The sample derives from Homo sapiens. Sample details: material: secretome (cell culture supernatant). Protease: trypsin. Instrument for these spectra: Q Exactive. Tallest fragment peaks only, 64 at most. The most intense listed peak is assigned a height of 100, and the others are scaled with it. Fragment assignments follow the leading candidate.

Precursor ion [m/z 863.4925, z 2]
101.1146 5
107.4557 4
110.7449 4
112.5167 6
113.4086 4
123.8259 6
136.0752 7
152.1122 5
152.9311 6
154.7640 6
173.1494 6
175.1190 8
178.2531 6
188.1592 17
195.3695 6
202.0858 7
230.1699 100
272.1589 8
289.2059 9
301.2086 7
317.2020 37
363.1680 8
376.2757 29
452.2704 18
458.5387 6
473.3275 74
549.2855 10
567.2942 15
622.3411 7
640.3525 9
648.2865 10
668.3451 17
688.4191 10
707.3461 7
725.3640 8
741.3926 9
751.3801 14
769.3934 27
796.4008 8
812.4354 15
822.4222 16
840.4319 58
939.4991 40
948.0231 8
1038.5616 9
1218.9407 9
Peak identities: imm(Y) 136.0752, cleaved tag 230.1699, int(TAV) 272.1589, a1 289.2059, b1 317.2020, y1 376.2757, a2 452.2704, y2 473.3275, b3-H2O 549.2855, b3 567.2942, a4 640.3525, b4 668.3451, y4 688.4191, a5 741.3926, b5-H2O 751.3801, b5 769.3934, a6 812.4354, b6-H2O 822.4222, b6 840.4319, b7 939.4991, b8 1038.5616
Candidate peptides:
  [+229.1629]-SYSTTAVVTNPK[+229.1629] | 99%
Modified residues: a TMT 6/10/11-plex tag on the N-terminus and a TMT 6/10/11-plex tag on K12
Chemical formula: C71[13C]8H130N16[15N]2O24
Precursor error: -0.6 ppm
Cleavages seen: 9 of 11
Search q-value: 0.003
From protein: Transthyretin (TTR, P02766)
Species: Homo sapiens
Precursor neutral mass: 1724.970 Da